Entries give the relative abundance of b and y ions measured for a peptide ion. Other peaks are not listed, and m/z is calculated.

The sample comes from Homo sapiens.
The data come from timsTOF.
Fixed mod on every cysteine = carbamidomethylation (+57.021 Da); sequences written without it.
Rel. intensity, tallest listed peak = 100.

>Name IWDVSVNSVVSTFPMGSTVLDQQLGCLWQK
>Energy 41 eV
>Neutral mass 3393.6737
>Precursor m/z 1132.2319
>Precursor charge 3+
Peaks
1247.627 <100%> = y22(2+);
814.409 <82%> = b7;
1287.658 <82%> = b12;
1032.530 <79%> = y8;
700.366 <75%> = b6;
415.198 <65%> = b3;
1198.093 <61%> = y21(2+);
734.365 <60%> = y5;
1487.767 <55%> = y12;
1160.588 <54%> = y9;
1388.699 <53%> = y11;
1275.615 <51%> = y10;
1000.510 <48%> = b9;
514.266 <43%> = b4;
1099.578 <38%> = b10
END

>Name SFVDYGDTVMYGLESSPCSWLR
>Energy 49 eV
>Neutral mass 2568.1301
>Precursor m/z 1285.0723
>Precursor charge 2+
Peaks
1454.673 <100%> = y12;
1335.556 <96%> = b12;
449.203 <86%> = b4;
818.398 <75%> = y6;
1115.471 <68%> = b10;
784.315 <58%> = b7;
1121.504 <54%> = y9;
885.362 <50%> = b8;
561.314 <49%> = y4;
288.203 <48%> = y2;
1234.589 <45%> = y10;
984.431 <36%> = b9;
905.430 <35%> = y7;
1291.610 <35%> = y11;
612.266 <32%> = b5;
992.462 <27%> = y8;
1448.640 <25%> = b13;
1585.714 <22%> = y13;
1278.535 <21%> = b11
END

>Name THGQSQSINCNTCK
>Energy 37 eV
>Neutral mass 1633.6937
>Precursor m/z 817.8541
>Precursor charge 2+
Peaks
682.265 <100%> = y5;
953.444 <69%> = b9;
1339.573 <53%> = y11;
307.143 <50%> = y2;
996.424 <47%> = y8;
1124.482 <40%> = y9;
1396.594 <30%> = y12
END

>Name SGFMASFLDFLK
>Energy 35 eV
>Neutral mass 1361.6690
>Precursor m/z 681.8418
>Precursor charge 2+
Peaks
494.207 <100%> = b5;
635.376 <87%> = y5;
869.477 <55%> = y7;
522.292 <42%> = y4;
423.170 <39%> = b4;
1071.554 <39%> = y9;
407.265 <39%> = y3;
940.514 <37%> = y8;
782.445 <20%> = y6
END

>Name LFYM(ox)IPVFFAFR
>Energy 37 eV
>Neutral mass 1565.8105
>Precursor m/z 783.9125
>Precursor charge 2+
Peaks
883.482 <100%> = y7;
571.258 <47%> = b4;
393.224 <40%> = y3;
424.223 <39%> = b3;
540.293 <38%> = y4;
261.160 <34%> = b2;
687.361 <29%> = y5;
1027.532 <28%> = b8;
786.430 <25%> = y6;
684.343 <23%> = b5;
1174.601 <23%> = b9;
1306.665 <21%> = y10;
1245.638 <20%> = b10;
996.567 <17%> = y8;
1143.602 <14%> = y9
END

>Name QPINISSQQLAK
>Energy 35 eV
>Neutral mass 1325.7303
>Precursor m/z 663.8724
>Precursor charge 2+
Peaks
459.293 <100%> = y4;
868.452 <77%> = b8;
674.383 <73%> = y6;
874.499 <53%> = y8;
331.234 <27%> = y3;
653.362 <27%> = b6;
761.415 <27%> = y7;
1101.626 <21%> = y10;
740.394 <19%> = b7;
988.542 <17%> = y9;
996.511 <14%> = b9
END

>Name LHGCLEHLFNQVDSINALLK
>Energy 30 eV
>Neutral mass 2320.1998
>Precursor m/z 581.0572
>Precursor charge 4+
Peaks
558.361 <100%> = y5;
671.445 <79%> = y6;
675.325 <76%> = b11(2+);
758.477 <74%> = y7;
424.198 <62%> = b7(2+);
611.295 <56%> = b10(2+);
251.150 <54%> = b2;
468.202 <46%> = b4;
260.197 <43%> = y2;
480.740 <43%> = b8(2+);
554.274 <43%> = b9(2+);
444.318 <38%> = y4;
873.504 <37%> = y8;
847.388 <35%> = b7;
710.329 <34%> = b6;
960.472 <24%> = b8;
1107.540 <19%> = b9
END

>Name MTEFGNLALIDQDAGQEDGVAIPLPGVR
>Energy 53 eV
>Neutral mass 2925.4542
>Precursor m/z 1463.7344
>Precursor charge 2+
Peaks
751.482 <100%> = y7;
1093.636 <81%> = y11;
428.262 <67%> = y4;
864.392 <56%> = b8;
978.609 <49%> = y10;
1090.560 <49%> = b10;
822.520 <48%> = y8;
638.398 <41%> = y6;
793.355 <38%> = b7
END

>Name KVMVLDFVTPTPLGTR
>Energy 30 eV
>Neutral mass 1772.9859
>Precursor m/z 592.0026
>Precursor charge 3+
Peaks
543.325 <100%> = y5;
833.459 <84%> = b7;
932.527 <79%> = b8;
272.166 <67%> = y5(2+);
842.473 <65%> = y8;
322.690 <62%> = y6(2+);
741.425 <60%> = y7;
517.291 <54%> = b9(2+);
1033.575 <54%> = b9;
446.272 <46%> = y4;
471.274 <45%> = y9(2+);
371.216 <38%> = y7(2+);
686.391 <38%> = b6;
421.740 <35%> = y8(2+);
333.188 <35%> = y3;
644.373 <35%> = y6;
1231.676 <21%> = b11;
359.211 <20%> = b3;
458.280 <12%> = b4
END

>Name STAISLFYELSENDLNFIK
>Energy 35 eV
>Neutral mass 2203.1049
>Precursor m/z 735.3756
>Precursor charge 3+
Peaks
863.462 <100%> = y7;
1321.663 <68%> = y11;
661.335 <66%> = y11(2+);
407.265 <61%> = y3;
742.867 <58%> = y12(2+);
496.756 <56%> = y8(2+);
749.419 <54%> = y6;
540.272 <53%> = y9(2+);
261.158 <50%> = y4(2+);
260.124 <48%> = b3;
992.505 <48%> = y8;
573.324 <43%> = b6;
720.393 <42%> = b7;
1079.537 <41%> = y9;
460.240 <39%> = b5;
883.456 <37%> = b8;
521.308 <32%> = y4;
1012.499 <28%> = b9;
1212.615 <26%> = b11;
1484.727 <25%> = y12;
1192.621 <22%> = y10;
1125.583 <18%> = b10
END